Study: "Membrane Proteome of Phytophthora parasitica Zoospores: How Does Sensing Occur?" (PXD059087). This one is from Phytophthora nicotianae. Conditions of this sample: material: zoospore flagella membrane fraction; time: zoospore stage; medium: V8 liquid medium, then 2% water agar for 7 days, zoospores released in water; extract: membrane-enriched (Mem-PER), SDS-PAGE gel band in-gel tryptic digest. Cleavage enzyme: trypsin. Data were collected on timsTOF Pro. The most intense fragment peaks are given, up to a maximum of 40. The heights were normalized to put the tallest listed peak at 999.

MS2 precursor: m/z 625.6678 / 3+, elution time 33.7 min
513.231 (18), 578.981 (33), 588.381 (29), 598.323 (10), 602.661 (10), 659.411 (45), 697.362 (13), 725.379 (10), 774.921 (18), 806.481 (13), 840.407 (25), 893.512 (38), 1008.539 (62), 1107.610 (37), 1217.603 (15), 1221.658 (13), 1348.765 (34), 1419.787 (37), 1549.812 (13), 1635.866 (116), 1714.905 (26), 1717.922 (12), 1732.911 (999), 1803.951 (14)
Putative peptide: AAPSEAGALVDSFAAELKK
Posterior probability: 99%
Other possibilities: none in contention
Calculated mass: 1873.9785 Da
Precursor error: +1.6 ppm
Intensity explained: 87%
Backbone bonds with an ion: 10 of 18
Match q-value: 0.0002
Measured neutral mass: 1873.982 Da
Specificity: one end was not made by the enzyme
Order not shown by the fragments: A6-L9, A14-K19
Marked peaks:
513.231 int. PSEAGA
659.411 y6
774.921 y15^2
806.481 y7
893.512 y8
1008.539 y9
1107.610 y10
1419.787 y14
1635.866 y16
1714.905 y17-H2O
1732.911 y17
1803.951 y18